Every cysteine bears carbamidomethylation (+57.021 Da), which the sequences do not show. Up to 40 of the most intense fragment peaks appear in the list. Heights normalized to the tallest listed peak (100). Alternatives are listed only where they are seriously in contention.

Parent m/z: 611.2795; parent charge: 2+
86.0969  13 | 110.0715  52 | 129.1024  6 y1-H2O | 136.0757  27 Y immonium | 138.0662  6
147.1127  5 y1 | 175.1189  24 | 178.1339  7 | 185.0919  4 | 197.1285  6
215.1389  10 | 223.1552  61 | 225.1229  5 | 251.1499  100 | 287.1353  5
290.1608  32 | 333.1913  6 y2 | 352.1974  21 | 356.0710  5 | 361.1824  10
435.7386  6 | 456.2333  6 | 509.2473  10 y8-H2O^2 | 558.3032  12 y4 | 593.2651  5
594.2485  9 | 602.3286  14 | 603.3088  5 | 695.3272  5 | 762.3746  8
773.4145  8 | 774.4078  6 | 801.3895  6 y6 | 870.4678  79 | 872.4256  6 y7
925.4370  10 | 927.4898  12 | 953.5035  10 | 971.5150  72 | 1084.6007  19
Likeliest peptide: ADYANEPQWK
ID confidence: probable
PTMs: none
Theoretical neutral mass: 1220.5462 Da
Share of listed intensity explained: 11%
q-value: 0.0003
Source protein: Maltodextrin phosphorylase (malP, D8DWT3)
Protein positions: 5-14
Species: Segatella baroniae
Precursor neutral mass: 1220.544 Da

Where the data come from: The sample was taken from Segatella baroniae B14. Peptides were produced with trypsin as the protease. Spectra from Q Exactive HF, fragmentation method HCD.